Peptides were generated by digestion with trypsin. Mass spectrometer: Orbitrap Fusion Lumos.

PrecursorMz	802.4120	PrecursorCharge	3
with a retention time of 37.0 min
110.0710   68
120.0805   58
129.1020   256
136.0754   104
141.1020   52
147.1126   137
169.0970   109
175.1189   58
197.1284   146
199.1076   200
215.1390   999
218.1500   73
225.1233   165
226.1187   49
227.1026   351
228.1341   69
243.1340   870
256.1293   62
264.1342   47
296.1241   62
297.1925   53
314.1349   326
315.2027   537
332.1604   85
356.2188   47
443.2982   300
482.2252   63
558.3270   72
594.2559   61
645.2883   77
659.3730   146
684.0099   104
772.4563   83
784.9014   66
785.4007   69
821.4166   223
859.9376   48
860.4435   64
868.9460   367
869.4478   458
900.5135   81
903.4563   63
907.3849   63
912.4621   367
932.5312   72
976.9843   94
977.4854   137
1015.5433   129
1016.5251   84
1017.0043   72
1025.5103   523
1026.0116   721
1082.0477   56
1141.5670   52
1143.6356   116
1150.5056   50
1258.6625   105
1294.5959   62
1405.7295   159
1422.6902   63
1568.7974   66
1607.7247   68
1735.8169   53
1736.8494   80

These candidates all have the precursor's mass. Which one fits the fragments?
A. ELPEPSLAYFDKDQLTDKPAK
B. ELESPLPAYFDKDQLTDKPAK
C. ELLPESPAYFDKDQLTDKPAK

C, peptide ELLPESPAYFDKDQLTDKPAK.

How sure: secure
Assignments:
120.0805  imm F
129.1020  y1-18
136.0754  imm Y
141.1020  internal PA-28
147.1126  y1
169.0970  internal PA
199.1076  internal PE-28
215.1390  a2
218.1500  y2
225.1233  b2-18
227.1026  internal PE
243.1340  b2
256.1293  internal SPA
296.1241  internal PES-18
297.1925  y3-18
314.1349  internal PES
315.2027  y3
332.1604  internal PAY
356.2188  b3
443.2982  y4
482.2252  internal PESPA
558.3270  y5
594.2559  internal PAYFD
645.2883  internal PESPAY
659.3730  y6
684.0099  y18^3+
772.4563  y7
784.9014  y13^2+
785.4007  y13^2+ isotope
859.9376  y15-18^2+
860.4435  y15-18^2+ isotope
868.9460  y15^2+
869.4478  y15^2+ isotope
900.5135  y8
903.4563  y16-18^2+
912.4621  y16^2+
976.9843  y17^2+
977.4854  y17^2+ isotope
1015.5433  y9
1017.0043  y18-17^2+
1025.5103  y18^2+
1026.0116  y18^2+ isotope
1082.0477  y19^2+
1143.6356  y10
1258.6625  y11
1405.7295  y12
1568.7974  y13